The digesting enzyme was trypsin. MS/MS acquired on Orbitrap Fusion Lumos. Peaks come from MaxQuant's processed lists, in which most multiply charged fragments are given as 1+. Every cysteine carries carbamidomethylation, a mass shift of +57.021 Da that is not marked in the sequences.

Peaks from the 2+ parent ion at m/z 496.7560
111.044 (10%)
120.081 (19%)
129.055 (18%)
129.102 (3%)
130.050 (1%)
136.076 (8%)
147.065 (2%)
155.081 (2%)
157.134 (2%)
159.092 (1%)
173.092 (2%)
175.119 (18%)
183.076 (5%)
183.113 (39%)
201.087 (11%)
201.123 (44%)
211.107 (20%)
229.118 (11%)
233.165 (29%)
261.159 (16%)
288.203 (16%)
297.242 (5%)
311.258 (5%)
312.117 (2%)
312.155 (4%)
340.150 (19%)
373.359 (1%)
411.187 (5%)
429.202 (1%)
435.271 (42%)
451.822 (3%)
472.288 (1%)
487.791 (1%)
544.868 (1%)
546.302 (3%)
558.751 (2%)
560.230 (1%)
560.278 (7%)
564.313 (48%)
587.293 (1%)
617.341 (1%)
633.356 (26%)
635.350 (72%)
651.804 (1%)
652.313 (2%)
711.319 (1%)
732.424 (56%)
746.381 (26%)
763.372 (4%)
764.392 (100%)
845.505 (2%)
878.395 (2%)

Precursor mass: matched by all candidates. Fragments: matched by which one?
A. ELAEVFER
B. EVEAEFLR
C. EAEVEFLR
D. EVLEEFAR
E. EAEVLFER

Option: B; peptide: EVEAEFLR. Matching the b and y ions to the spectrum gives 1 for A, 8 for B, 6 for C, 3 for D and 4 for E.

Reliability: 99%
Annotated peaks:
175.12,y1
288.20,y2
435.27,y3
564.31,y4
635.35,y5
764.39,y6
229.12,b2
429.20,b4
546.30,y4-H2O
617.34,y5-H2O
746.38,y6-H2O
211.11,b2-H2O
340.15,b3-H2O
411.19,b4-H2O
201.12,a2
173.09,internal-EA-CO
183.08,internal-EA-H2O
201.09,internal-EA
233.17,internal-FL-CO
261.16,internal-FL
120.08,imm(F)